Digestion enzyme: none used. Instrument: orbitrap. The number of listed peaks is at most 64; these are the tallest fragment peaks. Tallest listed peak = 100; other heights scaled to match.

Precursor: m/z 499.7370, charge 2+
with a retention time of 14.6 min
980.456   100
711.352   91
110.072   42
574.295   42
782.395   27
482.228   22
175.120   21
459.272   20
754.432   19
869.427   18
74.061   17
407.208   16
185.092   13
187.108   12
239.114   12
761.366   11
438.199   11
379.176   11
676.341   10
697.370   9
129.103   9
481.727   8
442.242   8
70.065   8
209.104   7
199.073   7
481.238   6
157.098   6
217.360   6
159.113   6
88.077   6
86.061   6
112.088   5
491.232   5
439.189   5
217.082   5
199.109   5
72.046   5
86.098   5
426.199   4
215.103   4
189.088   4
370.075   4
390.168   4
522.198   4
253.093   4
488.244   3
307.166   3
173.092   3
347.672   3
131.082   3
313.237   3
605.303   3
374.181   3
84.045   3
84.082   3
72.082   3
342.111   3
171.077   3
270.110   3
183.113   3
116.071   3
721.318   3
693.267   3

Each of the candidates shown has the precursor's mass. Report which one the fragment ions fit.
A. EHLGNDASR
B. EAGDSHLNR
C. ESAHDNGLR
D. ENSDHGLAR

Candidate C.

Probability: 99%
Ion assignments: 175.120: y1+; 459.272: y4+; 574.295: y5+; 711.352: y6+; 782.395: y7+; 869.427: y8+; 217.082: b2+; 442.242: y4-NH3+; 347.672: y6-NH3++; 199.073: b2-H2O+; 270.110: b3-H2O+; 522.198: b5-H2O+; 693.267: b7-H2O+; 189.088: a2+; 209.104: int AH; 253.093: int HD; 84.045: immonium E-H2O; 86.098: immonium L/I; 110.072: immonium H; 112.088: immonium R-NH3